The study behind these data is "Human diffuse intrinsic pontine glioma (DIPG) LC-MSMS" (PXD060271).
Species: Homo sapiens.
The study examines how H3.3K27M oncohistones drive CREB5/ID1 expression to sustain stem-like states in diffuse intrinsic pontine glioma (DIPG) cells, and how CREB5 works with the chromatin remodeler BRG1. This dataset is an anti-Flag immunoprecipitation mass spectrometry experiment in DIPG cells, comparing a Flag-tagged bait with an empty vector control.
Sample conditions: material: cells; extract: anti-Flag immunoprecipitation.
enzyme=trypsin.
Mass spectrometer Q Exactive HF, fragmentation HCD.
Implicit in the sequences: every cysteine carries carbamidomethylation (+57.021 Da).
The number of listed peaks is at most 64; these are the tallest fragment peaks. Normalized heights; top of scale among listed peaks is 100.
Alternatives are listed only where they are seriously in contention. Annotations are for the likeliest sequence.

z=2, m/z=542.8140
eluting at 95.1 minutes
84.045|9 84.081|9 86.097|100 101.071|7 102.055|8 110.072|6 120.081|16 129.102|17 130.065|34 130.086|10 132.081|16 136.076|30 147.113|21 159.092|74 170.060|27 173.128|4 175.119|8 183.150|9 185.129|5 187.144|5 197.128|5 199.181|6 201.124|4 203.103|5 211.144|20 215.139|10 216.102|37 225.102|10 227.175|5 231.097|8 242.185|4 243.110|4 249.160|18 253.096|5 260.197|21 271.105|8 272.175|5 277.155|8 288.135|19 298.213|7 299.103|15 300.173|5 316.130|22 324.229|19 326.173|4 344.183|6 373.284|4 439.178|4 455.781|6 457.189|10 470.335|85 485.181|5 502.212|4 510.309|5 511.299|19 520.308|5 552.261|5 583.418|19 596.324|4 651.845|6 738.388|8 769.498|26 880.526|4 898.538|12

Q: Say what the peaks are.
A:
Imm-E-H2O: 84.045
Imm-K-NH3: 84.081
Imm-L/I: 86.097
Imm-E: 102.055
y1-H2O: 129.102
y1-NH3: 130.086
y1: 147.113
Imm-W: 159.092
int LP-CO: 183.150
int LL-CO: 199.181
int LP: 211.144
int LL: 227.175
y2-H2O: 242.185
y2: 260.197
int WL-CO: 272.175
a2: 288.135
int WL: 300.173
b2: 316.130
int LPL: 324.229
y3: 373.284
y4: 470.335
b3: 502.212
int WLPL: 510.309
y5: 583.418
y6: 769.498
y7-H2O: 880.526
y7: 898.538

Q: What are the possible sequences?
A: WEWLPLLK (99%)

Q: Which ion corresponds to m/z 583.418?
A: That's y5 at m/z 583.418, in other words the last 5 residues (LPLLK), charge 1+.

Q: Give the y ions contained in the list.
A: y1, y2, y3, y4, y5, y6 and y7.